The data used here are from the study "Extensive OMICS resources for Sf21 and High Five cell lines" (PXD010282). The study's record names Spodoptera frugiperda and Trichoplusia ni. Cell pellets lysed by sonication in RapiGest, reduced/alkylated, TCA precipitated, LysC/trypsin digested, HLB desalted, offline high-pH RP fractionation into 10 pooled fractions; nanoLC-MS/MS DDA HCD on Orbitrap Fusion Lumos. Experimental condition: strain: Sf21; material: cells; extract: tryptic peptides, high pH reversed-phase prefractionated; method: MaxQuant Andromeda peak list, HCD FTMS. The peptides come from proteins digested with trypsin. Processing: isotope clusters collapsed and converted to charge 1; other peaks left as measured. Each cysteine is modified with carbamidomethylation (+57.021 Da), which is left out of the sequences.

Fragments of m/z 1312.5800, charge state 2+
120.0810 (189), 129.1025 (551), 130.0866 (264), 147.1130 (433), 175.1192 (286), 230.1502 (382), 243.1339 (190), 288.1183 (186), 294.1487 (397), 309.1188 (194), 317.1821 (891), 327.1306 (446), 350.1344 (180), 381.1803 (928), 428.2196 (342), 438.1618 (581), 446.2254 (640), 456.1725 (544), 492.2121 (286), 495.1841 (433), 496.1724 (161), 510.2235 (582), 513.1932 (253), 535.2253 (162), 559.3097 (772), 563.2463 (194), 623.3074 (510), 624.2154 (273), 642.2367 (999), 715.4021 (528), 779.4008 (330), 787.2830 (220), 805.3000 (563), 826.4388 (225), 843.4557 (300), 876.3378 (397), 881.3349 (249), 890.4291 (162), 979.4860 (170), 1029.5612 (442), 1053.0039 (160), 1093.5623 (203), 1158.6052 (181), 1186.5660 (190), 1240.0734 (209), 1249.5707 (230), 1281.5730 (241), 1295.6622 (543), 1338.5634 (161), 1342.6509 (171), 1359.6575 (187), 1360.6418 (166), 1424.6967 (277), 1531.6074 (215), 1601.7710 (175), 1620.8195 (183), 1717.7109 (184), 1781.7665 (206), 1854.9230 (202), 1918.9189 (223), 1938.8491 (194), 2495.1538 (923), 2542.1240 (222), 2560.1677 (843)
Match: [-17.0265]-QNTEGEYAM[+15.9949]LEHESVQGVIESM[+15.9949]K (confidence 99%)
Error: +1.4 ppm | Share of listed intensity explained: 72% | Bonds covered: 15 of 22 | Measured neutral mass: 2623.145 Da
Fragment matches: 147.1130 = y1, 294.1487 = y2, 381.1803 = y3, 510.2235 = y4, 623.3074 = y5, 779.4008 = y7, 1093.5623 = y10, 1359.6575 = y12, 327.1306 = b3, 456.1725 = b4, 513.1932 = b5, 642.2367 = b6, 805.3000 = b7, 876.3378 = b8, 1531.6074 = b13, 1717.7109 = b15, 129.1025 = y1-H2O, 130.0866 = y1-NH3, 230.1502 = y2-CH4SO, 317.1821 = y3-CH4SO, 446.2254 = y4-CH4SO, 492.2121 = y4-H2O, 559.3097 = y5-CH4SO, 715.4021 = y7-CH4SO, 843.4557 = y8-CH4SO, 890.4291 = y8-NH3, 1029.5612 = y10-CH4SO, 1158.6052 = y11-CH4SO, 1295.6622 = y12-CH4SO, 1424.6967 = y13-CH4SO, 1918.9189 = y17-CH4SO, 309.1188 = b3-H2O, 438.1618 = b4-H2O, 495.1841 = b5-H2O, 496.1724 = b5-NH3, 787.2830 = b7-H2O, 1338.5634 = b12-CH4SO, 1781.7665 = b16-CH4SO, 243.1339 = internal LE, 288.1183 = internal TEG, 350.1344 = internal GEY